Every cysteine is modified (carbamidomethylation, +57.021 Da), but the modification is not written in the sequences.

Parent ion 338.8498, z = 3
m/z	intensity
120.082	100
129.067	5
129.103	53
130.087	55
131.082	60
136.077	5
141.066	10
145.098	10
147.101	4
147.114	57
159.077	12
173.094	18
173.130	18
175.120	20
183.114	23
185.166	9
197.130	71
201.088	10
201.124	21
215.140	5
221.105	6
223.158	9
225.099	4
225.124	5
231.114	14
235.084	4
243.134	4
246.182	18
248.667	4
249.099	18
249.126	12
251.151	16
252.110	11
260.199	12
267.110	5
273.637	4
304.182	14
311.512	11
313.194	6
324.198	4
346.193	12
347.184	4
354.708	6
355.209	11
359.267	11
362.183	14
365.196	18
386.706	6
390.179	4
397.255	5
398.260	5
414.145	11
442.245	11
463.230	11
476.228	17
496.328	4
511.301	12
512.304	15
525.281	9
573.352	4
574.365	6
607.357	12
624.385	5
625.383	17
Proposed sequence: ELM(ox)EHLVK, 99%
Mods: oxidation on M3; Matched intensity: 26%; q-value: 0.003; Residues the ladder does not order: E1-L2, M3-E4
Ion assignments:
120.082	100	unassigned
129.067	5	unassigned
129.103	53	y1-H2O
130.087	55	y1-NH3
131.082	60	unassigned
136.077	5	unassigned
141.066	10	unassigned
145.098	10	unassigned
147.101	4	unassigned
147.114	57	y1
159.077	12	unassigned
173.094	18	unassigned
173.130	18	unassigned
175.120	20	unassigned
183.114	23	unassigned
185.166	9	unassigned
197.130	71	unassigned
201.088	10	unassigned
201.124	21	unassigned
215.140	5	a2
221.105	6	unassigned
223.158	9	unassigned
225.099	4	unassigned
225.124	5	b2-H2O
231.114	14	unassigned
235.084	4	unassigned
243.134	4	b2
246.182	18	y2
248.667	4	y4++
249.099	18	unassigned
249.126	12	unassigned
251.151	16	unassigned
252.110	11	unassigned
260.199	12	unassigned
267.110	5	unassigned
273.637	4	unassigned
304.182	14	y5-H2O++
311.512	11	unassigned
313.194	6	unassigned
324.198	4	unassigned
346.193	12	unassigned
347.184	4	unassigned
354.708	6	y6-CH4SO++
355.209	11	unassigned
359.267	11	y3
362.183	14	unassigned
365.196	18	unassigned
386.706	6	y6++
390.179	4	unassigned
397.255	5	unassigned
398.260	5	unassigned
414.145	11	unassigned
442.245	11	unassigned
463.230	11	unassigned
476.228	17	unassigned
496.328	4	y4
511.301	12	unassigned
512.304	15	unassigned
525.281	9	unassigned
573.352	4	unassigned
574.365	6	unassigned
607.357	12	y5-H2O
624.385	5	unassigned
625.383	17	unassigned

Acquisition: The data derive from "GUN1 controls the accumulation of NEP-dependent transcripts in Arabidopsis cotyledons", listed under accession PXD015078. The specimen is from Arabidopsis thaliana. Sample details: strain: Col-0; genotype: wild type; material: seedlings (cotyledons); treatment: lincomycin; time: 6 days after sowing; extract: soluble protein fraction. Digestion: trypsin. Instrument for these spectra: Q Exactive.